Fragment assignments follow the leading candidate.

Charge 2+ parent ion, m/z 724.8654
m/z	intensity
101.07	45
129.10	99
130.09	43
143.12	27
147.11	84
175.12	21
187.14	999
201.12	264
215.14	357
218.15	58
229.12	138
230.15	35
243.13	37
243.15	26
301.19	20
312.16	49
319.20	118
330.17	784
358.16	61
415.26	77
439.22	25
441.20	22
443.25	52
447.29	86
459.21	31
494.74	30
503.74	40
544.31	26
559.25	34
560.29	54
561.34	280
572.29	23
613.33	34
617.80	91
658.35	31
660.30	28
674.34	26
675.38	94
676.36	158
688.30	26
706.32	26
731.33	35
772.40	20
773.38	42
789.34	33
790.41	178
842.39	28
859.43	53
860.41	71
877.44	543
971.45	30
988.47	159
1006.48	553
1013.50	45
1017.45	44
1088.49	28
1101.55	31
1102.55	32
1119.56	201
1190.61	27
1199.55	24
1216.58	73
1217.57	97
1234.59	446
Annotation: y1 +K 147.11, y2 +A 218.15, y3 +T 319.20, y4 +K 447.29, y5 +N 561.34, y6 +N 675.38, y7 +N(+0.98) 790.41, y8 +S 877.44, y8++ 439.22, y9 +E 1006.48, y9++ 503.74, y10 +I 1119.56, y10++ 560.29, y11 +D 1234.59, y11++ 617.80, y12++ +L 674.34, b2 +TL 215.14, b3 +D 330.17, b4 +I 443.25, b5 +E 572.29, y1-H2O 129.10, y1-NH3 130.09, y2-NH3 201.12, y3-H2O 301.19, y5-NH3 544.31, y6-NH3 658.35, y7-H2O 772.40, y7-NH3 773.38, y8-H2O 859.43, y8-NH3 860.41, y9-H2O 988.47, y9-H2O++ 494.74, y10-H2O 1101.55, y10-NH3 1102.55, y11-H2O 1216.58, y11-NH3 1217.57, b3-H2O 312.16, a2 187.14, a4 415.26, int LD 229.12, int KT 230.15, int IE 243.13, int NK 243.15, int DIE 358.16
Best match: TLDIESN(+0.98)NNKTAK
ID confidence: toss-up, 55%
Also possible: TLDIESNN(+0.98)NKTAK [toss-up, 45%]
The peaks do not settle the modification site.
Measured neutral mass: 1447.716 Da

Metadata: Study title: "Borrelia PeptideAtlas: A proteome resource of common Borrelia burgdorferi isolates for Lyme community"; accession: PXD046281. The sample derives from Borreliella burgdorferi. Sample conditions: run type: fraction series; strain: B31-5A4; extract: total proteome, high pH reversed-phase fractionation; fraction: fraction 6.